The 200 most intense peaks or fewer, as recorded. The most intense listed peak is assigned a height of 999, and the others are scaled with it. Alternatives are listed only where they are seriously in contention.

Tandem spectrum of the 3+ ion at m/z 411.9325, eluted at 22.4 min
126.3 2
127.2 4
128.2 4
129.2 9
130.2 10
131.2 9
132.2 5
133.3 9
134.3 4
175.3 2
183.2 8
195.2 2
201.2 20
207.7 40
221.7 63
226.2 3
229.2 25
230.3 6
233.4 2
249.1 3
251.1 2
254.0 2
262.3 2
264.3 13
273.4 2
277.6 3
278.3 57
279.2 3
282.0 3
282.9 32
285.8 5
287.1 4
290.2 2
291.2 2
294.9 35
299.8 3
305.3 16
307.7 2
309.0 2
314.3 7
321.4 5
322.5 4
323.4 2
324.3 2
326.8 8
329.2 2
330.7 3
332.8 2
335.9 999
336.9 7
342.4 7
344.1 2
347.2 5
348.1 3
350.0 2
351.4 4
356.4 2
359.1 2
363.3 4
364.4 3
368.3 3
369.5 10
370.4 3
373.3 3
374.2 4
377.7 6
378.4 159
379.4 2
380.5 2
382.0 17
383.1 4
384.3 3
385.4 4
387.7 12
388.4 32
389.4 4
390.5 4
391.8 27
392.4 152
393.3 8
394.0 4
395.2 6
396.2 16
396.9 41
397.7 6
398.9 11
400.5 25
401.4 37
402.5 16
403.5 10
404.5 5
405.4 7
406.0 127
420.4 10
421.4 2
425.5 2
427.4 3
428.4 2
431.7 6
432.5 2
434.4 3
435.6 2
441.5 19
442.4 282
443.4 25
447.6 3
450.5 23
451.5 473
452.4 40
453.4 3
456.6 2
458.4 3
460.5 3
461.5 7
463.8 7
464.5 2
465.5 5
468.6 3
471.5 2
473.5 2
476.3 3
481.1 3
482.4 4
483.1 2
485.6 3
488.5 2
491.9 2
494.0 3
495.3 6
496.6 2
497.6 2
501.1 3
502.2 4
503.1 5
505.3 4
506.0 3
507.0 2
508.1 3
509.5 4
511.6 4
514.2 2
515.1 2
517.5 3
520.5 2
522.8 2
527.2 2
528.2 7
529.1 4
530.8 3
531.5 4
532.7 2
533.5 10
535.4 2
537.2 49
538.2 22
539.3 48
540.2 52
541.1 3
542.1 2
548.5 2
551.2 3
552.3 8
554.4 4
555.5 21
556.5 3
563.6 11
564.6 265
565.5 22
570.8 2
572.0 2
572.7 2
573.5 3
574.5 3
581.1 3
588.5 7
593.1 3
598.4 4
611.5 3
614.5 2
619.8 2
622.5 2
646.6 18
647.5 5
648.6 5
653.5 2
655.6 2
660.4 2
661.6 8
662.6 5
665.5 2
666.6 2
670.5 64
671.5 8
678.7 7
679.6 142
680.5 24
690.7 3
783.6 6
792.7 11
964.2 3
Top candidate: [+304.2071]-GPGPGIK[+304.2071] 80% / something unlisted 20%
Measured neutral mass: 1232.776 Da
Assigned peaks:
335.9 b5^2
451.5 y1
442.4 b2-NH3
564.6 y2
392.4 b6^2
406.0 prec-H2O^3
670.5 b5
452.4 y1 M+1
282.9 y2^2
388.4 y5^2
443.4 b2-NH3 M+1
565.5 y2 M+1
671.5 b5 M+1

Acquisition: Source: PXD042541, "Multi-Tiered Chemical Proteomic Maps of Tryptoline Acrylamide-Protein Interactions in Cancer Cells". Organism of origin: Homo sapiens. Sample conditions: strain: Ramos; material: cells. The protease used was trypsin. Fragmented using CID. Expect fragment mass errors of up to 0.5 m/z.